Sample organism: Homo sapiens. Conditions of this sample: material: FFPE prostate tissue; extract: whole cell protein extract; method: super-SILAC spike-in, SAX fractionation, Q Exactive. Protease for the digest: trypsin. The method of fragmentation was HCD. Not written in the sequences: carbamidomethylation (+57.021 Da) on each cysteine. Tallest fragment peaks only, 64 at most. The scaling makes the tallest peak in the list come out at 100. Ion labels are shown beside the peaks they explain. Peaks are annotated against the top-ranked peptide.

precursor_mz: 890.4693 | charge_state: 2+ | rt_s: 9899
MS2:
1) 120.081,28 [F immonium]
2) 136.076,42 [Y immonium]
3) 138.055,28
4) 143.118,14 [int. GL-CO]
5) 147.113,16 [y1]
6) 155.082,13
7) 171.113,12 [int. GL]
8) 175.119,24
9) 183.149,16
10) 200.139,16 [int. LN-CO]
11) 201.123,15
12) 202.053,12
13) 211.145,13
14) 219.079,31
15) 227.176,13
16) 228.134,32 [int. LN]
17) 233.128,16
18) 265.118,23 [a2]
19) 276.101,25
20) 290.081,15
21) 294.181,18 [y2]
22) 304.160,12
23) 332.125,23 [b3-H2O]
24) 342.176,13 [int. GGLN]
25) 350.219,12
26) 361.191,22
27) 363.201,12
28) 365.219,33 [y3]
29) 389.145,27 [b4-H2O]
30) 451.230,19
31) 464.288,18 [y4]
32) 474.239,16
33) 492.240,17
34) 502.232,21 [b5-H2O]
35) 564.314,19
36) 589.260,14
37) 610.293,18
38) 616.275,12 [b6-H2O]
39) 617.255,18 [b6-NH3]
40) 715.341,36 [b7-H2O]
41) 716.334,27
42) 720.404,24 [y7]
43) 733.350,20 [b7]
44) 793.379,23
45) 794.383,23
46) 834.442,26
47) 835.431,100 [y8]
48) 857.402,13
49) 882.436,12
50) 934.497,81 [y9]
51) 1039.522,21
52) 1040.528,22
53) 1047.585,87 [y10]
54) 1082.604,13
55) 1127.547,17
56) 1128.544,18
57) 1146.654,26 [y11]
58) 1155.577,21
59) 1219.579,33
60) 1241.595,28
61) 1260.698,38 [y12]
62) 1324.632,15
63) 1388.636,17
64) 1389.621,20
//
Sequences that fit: {"EYGGLNVLVN(+0.98)NAAVAFK": 0.95}
Mods: deamidation on N10
Chemical formula: C81H126N20O25
Monoisotopic mass: 1778.9203 Da
Precursor error: +2.1 ppm
Explained intensity: 52%
From protein: Carbonyl reductase [NADPH] 3 (CBR3, O75828)
Residues: 80-96
Taxon: Homo sapiens
Precursor neutral mass: 1778.924 Da
Order not fixed by the main ion series: E1-L5, N11-A13